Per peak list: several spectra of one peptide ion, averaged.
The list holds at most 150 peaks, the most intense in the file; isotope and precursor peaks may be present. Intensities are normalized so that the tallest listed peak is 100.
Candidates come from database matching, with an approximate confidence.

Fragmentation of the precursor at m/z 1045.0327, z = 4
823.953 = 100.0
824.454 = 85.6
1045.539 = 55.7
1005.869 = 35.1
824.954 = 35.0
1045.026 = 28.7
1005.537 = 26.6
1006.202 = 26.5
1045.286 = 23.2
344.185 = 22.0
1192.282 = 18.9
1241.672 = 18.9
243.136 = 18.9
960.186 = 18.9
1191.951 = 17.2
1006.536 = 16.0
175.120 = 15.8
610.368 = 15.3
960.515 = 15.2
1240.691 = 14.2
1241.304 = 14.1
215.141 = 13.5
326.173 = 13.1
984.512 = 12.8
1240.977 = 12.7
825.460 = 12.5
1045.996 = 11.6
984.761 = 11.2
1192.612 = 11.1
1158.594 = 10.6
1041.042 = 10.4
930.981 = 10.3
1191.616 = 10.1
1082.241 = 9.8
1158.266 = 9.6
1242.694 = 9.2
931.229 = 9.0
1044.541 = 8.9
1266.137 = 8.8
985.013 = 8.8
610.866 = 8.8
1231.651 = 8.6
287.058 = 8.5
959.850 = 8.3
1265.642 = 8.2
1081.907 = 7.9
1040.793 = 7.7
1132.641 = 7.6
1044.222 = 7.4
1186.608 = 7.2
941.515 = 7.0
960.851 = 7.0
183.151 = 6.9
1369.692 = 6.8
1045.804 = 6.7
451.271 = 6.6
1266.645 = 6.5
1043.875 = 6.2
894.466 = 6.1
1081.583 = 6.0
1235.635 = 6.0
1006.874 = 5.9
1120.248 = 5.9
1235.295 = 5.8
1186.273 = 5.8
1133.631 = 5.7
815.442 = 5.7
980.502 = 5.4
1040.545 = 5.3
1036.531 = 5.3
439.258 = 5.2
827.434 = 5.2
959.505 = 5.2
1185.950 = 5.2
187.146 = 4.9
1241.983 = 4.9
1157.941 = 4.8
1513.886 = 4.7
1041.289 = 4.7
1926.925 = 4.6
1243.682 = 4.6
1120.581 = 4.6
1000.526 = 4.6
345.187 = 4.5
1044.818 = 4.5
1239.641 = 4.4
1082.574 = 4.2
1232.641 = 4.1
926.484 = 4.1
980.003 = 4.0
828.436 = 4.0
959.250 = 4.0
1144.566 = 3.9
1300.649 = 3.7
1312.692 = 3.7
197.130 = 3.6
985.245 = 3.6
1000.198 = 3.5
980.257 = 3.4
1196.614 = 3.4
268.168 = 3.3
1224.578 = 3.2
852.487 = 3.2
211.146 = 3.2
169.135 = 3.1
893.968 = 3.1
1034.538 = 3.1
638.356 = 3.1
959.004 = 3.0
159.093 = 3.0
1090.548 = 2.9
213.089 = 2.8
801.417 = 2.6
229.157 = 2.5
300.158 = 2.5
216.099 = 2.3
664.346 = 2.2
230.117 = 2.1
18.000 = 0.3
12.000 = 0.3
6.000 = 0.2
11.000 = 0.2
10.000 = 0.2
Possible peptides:
1) IETLFTN[Deamidated]DLDHGPYISETLRVDPTNDRLSALVEIYR - probable, 85%
2) another sequence or form - outside chance, 15%
Modified residues: deamidation on N7
Elemental formula: C185H290N48O62
Theoretical neutral mass: 4176.1015 Da
Share of listed intensity explained: 49%
Bond coverage: 9 of 35
Organism: Escherichia coli
Order not fixed by the main ion series: I1-E2, F5-D8, L9-D10, H11-D22, P23-D26, R27-E33, I34-Y35
Assigned peaks: [(175.120, "y_1"), (451.271, "y_3"), (610.368, "y_10++"), (823.953, "y_14++"), (1005.537, "y_26+++"), (1081.583, "y_28+++"), (1240.977, "y_32+++"), (959.250, "y_33++++"), (984.512, "y_34++++"), (243.136, "b_2"), (344.185, "b_3"), (815.442, "y_14-NH3++"), (326.173, "b_3-H2O"), (439.258, "b_4-H2O"), (215.141, "a_2"), (1040.545, "p-H2O++++"), (1040.793, "p-NH3++++"), (213.089, "DP internal"), (216.099, "TN internal"), (345.187, "b_3 13C"), (610.866, "y_10++ 13C"), (824.454, "y_14++ 13C"), (824.954, "y_14++ 13C2"), (825.460, "y_14++ 13C3"), (959.505, "y_33++++ 13C"), (984.761, "y_34++++ 13C"), (985.013, "y_34++++ 13C2"), (1005.869, "y_26+++ 13C"), (1006.202, "y_26+++ 13C2"), (1006.536, "y_26+++ 13C3"), (1041.042, "p-NH3++++ 13C"), (1041.289, "p-NH3++++ 13C2"), (1081.907, "y_28+++ 13C"), (1082.241, "y_28+++ 13C2"), (1082.574, "y_28+++ 13C3"), (1241.304, "y_32+++ 13C")]

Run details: The biological source of the sample is Escherichia coli. Method used for fragmentation: HCD.